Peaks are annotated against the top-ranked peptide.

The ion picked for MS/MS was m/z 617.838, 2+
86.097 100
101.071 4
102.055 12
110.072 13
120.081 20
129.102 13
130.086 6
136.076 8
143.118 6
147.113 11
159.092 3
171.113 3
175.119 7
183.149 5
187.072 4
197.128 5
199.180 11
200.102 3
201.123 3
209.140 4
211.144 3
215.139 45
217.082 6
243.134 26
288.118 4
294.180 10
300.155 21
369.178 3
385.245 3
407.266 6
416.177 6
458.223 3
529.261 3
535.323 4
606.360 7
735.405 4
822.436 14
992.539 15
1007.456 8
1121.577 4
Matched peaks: [(86.097, "imm. L/I"), (215.139, "a2+"), (243.134, "b2+"), (300.155, "b3+"), (120.081, "imm. F"), (992.539, "y9+"), (822.436, "y7+"), (129.102, "y1-H2O+"), (102.055, "imm. E"), (147.113, "y1+"), (294.180, "y2+"), (606.360, "y5+"), (217.082, "internal-SE"), (130.086, "y1-NH3+"), (143.118, "internal-GL-CO"), (416.177, "internal-SEAQ"), (407.266, "y3+"), (1121.577, "y10+"), (288.118, "internal-SEA"), (187.072, "internal-EG"), (735.405, "y6+"), (535.323, "y4+"), (101.071, "imm. Q"), (200.102, "internal-AQ"), (171.113, "internal-GL"), (201.123, "internal-LS")]
Best match: LEGLSEAQIFK
Chance of being right: 99%
Not ruled out: none in contention
Modifications: none
Cleavages seen: 10 of 10
Residues whose order the peaks leave open: none

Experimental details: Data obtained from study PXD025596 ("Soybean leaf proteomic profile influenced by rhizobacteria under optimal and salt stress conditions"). In terms of species, the sample is from Glycine max. Recorded for this sample: material: leaf; setting: growth chamber, vermiculite; time: 28 days after planting. Cleavage enzyme: trypsin. The data come from Q Exactive HF.